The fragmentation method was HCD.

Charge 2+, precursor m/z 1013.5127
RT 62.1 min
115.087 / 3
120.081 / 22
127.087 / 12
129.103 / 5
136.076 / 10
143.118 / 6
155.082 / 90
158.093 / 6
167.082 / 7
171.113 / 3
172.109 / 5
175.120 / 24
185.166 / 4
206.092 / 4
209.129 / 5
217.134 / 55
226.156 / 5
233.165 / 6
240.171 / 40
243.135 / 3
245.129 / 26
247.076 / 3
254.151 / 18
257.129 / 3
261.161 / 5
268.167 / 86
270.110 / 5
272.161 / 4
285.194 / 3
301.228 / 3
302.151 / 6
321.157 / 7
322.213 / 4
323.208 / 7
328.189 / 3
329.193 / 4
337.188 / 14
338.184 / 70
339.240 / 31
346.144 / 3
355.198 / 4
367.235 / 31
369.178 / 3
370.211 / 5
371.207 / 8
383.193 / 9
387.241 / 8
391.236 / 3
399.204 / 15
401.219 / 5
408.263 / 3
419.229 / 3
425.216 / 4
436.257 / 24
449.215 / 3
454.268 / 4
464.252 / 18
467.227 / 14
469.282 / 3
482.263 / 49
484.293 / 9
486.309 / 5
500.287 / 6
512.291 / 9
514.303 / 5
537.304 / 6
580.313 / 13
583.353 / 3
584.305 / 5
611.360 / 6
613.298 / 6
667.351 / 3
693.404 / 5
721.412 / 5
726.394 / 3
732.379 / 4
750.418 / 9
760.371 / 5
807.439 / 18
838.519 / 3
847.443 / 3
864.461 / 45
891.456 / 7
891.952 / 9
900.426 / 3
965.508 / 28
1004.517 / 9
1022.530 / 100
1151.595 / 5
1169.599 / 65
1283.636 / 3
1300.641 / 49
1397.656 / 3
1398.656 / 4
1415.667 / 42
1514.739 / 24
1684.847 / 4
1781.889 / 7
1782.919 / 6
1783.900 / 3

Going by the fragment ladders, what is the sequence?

The precursor has m/z 1013.5127 and charge 2+, which gives a neutral mass of 2025.011 Da.

y-ion ladder, read starting at the C-terminus, from H2O plus a proton (19.018):
y1 175.120: +156.102 = R
y2 338.184: +163.064 = Y
y3 467.227: +129.043 = E
y4 580.313: +113.086 = L/I
y6 750.418: +170.105 = possibly A + V, or G + L/I
y7 807.439: +57.021 = G
y8 864.461: +57.022 = G
y9 965.508: +101.047 = T
y10 1022.530: +57.022 = G
y11 1169.599: +147.069 = F
y12 1300.641: +131.042 = M
y13 1415.667: +115.026 = D
y14 1514.739: +99.072 = V
y16 1684.847: +170.108 = possibly A + V, or G + L/I
y17 1781.889: +97.042 = P
Subtracting the last y ion from MH+: 244.13 = possibly F + P, or L/I + M

b series, N-terminal end first, starting from the mass of a proton (1.007):
b2 245.129: +244.122 = possibly F + P, or L/I + M
b4 399.204: +154.075 = possibly G + P
b5 512.291: +113.087 = L/I
b6 611.360: +99.069 = V

Across the two ladders, b 399.204 to the complement of y 1684.847: 57.03 = G

Result: [gap 244.122]PGLVDMFGTGG[gap 170.105]LEYR, incomplete where a mass is shown. L = Leu or Ile.

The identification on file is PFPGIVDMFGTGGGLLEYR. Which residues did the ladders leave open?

PF weighs 244.121, for the gap of 244.122.
GL weighs 170.106, for the gap of 170.105.
Total: 2025.003 Da calculated, 2025.011 Da from the precursor.

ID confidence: highly likely
Interpreted peaks: immonium F = 120.081; int PG-28 = 127.087; immonium Y = 136.076; int GI-28 = 143.118; int PG = 155.082; y(1)-17 = 158.093; int GI = 171.113; y(1) = 175.120; a(2) = 217.134; int LE = 243.135; b(2) = 245.129; int DM = 247.076; int PGI = 268.167; int FPG = 302.151; y(2)-17 = 321.157; int IVD = 328.189; y(2) = 338.184; int VDM = 346.144; int PGIV = 367.235; a(4) = 371.207; b(4) = 399.204; y(3)-18 = 449.215; y(3) = 467.227; int PGIVD = 482.263; a(5) = 484.293; b(5) = 512.291; y(4) = 580.313; b(6) = 611.360; y(6) = 750.418; y(7) = 807.439; y(8) = 864.461; y(17)^2 = 891.456; y(17)^2+i = 891.952; y(9) = 965.508; prec-18^2 = 1004.517; y(10) = 1022.530; y(11)-18 = 1151.595; y(11) = 1169.599; y(12) = 1300.641; y(13)-18 = 1397.656; y(13)-18+i = 1398.656; y(13) = 1415.667; y(14) = 1514.739; y(16) = 1684.847; y(17) = 1781.889